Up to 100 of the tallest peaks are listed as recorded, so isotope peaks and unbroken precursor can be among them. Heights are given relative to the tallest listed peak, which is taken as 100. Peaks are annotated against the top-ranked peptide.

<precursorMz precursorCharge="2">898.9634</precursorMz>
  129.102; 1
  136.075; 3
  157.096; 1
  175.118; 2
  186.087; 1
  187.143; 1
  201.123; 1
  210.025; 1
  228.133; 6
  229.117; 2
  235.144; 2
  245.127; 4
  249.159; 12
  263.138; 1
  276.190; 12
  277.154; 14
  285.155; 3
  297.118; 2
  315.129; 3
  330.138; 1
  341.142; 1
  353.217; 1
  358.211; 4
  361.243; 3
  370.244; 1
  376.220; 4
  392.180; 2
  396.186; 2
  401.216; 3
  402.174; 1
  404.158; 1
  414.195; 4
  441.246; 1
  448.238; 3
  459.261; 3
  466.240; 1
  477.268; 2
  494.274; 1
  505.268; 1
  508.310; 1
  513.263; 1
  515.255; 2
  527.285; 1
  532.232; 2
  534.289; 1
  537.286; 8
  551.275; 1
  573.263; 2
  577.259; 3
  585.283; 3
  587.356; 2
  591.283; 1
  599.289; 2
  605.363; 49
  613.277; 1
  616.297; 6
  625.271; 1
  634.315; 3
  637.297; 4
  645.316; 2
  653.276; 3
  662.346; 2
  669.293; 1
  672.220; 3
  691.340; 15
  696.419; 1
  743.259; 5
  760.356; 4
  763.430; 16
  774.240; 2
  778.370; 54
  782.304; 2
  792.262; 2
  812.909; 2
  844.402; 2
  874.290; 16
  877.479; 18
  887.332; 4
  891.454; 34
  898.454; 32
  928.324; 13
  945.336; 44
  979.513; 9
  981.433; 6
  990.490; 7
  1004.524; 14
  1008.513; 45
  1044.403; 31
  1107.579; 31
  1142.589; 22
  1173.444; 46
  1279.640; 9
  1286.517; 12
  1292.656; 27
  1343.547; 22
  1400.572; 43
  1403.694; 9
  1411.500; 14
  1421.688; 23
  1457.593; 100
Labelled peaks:
y3 +ITK	361.243
y4 +F	508.310
y5 +P	605.363
y7 +GT	763.430
y8 +N	877.479
y9 +M	1008.513
y10 +V	1107.579
y12 +GQ	1292.656
y13 +E	1421.688
b2 +IY	277.154
b3 +V	376.220
b4 +E	505.268
y1-H2O	129.102
y5-H2O	587.356
y9-H2O	990.490
y13-H2O	1403.694
b3-H2O	358.211
a2	249.159
a4	477.268
GQV internal	285.155
EGQ-H2O internal	297.118
EGQ internal	315.129
YVE internal	392.180
MNGT internal	404.158
VEGQ internal	414.195
TPFI internal	459.261
immonium Y	136.075
Suggested sequence: IYVEGQVMNGTPFITK 99%
Modified residues: none | Molecular formula: C82H129N19O24S | Calculated monoisotopic mass: 1795.9179 Da | Bonds covered: 10 of 15 | Protein match: phosphoglycerate dehydrogenase (A6XGS4) | Residues: 89-104 | Precursor neutral mass: 1795.912 Da

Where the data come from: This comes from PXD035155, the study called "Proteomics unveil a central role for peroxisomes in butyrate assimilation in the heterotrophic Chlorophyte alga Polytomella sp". The sample was obtained from Polytomella sp. SAG 198.80. The sample: strain: SAG 198.80; material: cells; medium: HBP medium with butyrate (1 gC/L); time: exponential growth phase. Digestion protease: trypsin. Mass spectrometer: Q Exactive HF.